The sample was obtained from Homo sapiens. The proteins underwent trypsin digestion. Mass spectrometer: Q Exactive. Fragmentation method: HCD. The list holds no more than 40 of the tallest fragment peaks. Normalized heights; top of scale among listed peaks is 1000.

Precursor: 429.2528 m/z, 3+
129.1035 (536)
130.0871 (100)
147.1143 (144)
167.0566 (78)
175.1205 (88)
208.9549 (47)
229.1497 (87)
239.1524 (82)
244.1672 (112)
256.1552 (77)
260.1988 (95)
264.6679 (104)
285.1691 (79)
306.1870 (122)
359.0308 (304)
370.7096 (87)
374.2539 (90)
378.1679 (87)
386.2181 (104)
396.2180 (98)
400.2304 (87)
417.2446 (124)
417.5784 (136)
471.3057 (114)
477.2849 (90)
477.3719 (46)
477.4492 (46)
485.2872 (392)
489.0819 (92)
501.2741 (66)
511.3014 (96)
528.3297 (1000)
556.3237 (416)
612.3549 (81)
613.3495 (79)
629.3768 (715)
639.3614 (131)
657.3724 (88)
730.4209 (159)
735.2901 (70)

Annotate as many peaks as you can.
147.1143 y1 +K
244.1672 y2 +P
471.3057 y4 +AR
528.3297 y5 +G
264.6679 y5++
629.3768 y6 +T
730.4209 y7 +T
485.2872 b4
556.3237 b5 +A
657.3724 b6 +T
129.1035 y1-H2O
130.0871 y1-NH3
511.3014 y5-NH3
256.1552 y5-NH3++
612.3549 y6-NH3
306.1870 y6-H2O++
239.1524 b2-NH3
639.3614 b6-H2O
370.7096 b7-H2O++
285.1691 internal GAR
386.2181 internal RTQ

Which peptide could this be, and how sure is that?
1. VRTQATTGARPK	99%